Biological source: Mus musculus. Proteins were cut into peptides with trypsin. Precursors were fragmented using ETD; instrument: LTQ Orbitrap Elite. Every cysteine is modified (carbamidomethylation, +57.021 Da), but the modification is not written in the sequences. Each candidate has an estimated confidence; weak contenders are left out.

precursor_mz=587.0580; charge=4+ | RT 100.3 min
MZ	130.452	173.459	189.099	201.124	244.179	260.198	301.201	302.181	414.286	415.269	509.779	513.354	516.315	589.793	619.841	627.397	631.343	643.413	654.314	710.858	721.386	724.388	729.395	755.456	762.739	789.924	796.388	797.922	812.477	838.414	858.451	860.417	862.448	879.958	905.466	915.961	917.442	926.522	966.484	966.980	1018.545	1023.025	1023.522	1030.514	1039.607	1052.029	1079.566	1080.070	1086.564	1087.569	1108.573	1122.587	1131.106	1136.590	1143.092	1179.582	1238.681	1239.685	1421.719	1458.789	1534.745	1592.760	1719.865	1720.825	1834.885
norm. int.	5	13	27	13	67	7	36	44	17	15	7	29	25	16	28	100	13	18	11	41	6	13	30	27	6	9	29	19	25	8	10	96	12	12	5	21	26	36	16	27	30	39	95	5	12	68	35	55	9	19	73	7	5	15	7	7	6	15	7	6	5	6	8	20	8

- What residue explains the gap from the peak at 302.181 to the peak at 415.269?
  With a residue mass of 113.084, leucine or isoleucine (L/I) matches the gap of 113.088.

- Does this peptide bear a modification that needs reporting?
  None.

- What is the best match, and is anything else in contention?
  NGLLTDHHICEINGQNVIGLK (confidence 98%)

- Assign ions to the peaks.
  * 189.099 = c2+
* 244.179 = z2+
* 260.198 = y2+
* 301.201 = z3+
* 302.181 = c3+
* 414.286 = z4+
* 415.269 = c4+
* 509.779 = c9++
* 513.354 = z5+
* 516.315 = c5+
* 589.793 = c10++
* 627.397 = z6+
* 631.343 = c6+
* 643.413 = y6+
* 654.314 = c11++
* 710.858 = c12++
* 721.386 = z13++
* 755.456 = z7+
* 789.924 = z14++
* 796.388 = c14++
* 812.477 = z8+
* 858.451 = z15++
* 860.417 = c15++
* 905.466 = c8+
* 915.961 = z16++
* 917.442 = c16++
* 926.522 = z9+
* 966.484 = z17++
* 966.980 = c17++
* 1018.545 = c9+
* 1023.025 = z18++
* 1023.522 = c18++
* 1039.607 = z10+
* 1052.029 = c19++
* 1079.566 = z19++
* 1080.070 = z19++ isotope
* 1108.573 = c20++
* 1534.745 = c13+

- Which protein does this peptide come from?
  Syntenin-1 (Sdcbp, O08992), residues 231 to 251.

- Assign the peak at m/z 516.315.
  m/z 516.315 is c5+: the first 5 residues (NGLLT), charge 1+.